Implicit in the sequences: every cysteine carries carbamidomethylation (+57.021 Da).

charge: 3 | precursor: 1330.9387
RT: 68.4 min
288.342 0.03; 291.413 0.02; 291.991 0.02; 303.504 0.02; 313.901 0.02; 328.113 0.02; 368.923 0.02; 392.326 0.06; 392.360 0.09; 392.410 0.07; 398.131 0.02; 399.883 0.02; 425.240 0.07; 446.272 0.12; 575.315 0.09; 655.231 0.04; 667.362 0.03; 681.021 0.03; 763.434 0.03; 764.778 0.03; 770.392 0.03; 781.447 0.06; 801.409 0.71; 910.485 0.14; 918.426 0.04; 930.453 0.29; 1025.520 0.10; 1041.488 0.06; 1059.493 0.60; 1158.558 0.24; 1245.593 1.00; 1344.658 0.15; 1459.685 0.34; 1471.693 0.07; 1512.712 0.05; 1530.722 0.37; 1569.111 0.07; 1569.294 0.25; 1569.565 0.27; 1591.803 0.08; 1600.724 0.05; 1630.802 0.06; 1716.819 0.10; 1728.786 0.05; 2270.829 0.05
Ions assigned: 446.272 [y4], 575.315 [y5 +E], 801.409 [y7 +PE], 930.453 [y8 +E], 1059.493 [y9 +E], 1158.558 [y10 +V], 1245.593 [y11 +S], 1344.658 [y12 +V], 1459.685 [y13 +D], 1530.722 [y14 +A], 1716.819 [y16 +SV], 425.240 [b4], 781.447 [b7 +EKV], 910.485 [b8 +E], 1025.520 [b9 +D], 1471.693 [b13], 1600.724 [b14 +E], 1728.786 [b15 +Q], 1041.488 [y9-H2O], 1512.712 [y14-H2O], 763.434 [b7-H2O]
Shortlist: {"[-17.0265]-QLTVEKVEDESMVEQQDGDMSVADVSVEEPEESIAR": "very high, 99%"}
PTMs: cyclisation to pyroglutamate on the N-terminus | Elemental formula: C164H264N42O69S2 | Monoisotopic mass: 3989.7882 Da | Explained intensity: 77% | Bonds covered: 18 of 35 | Protein match: Putative p30 dbc protein (G4VSY1) | Position in protein: 359-394

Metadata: The sample under study is from Schistosoma mansoni. Sample conditions: material: esophageal fragment; time: adult, 45 days after mouse infection. Digestion protease: trypsin.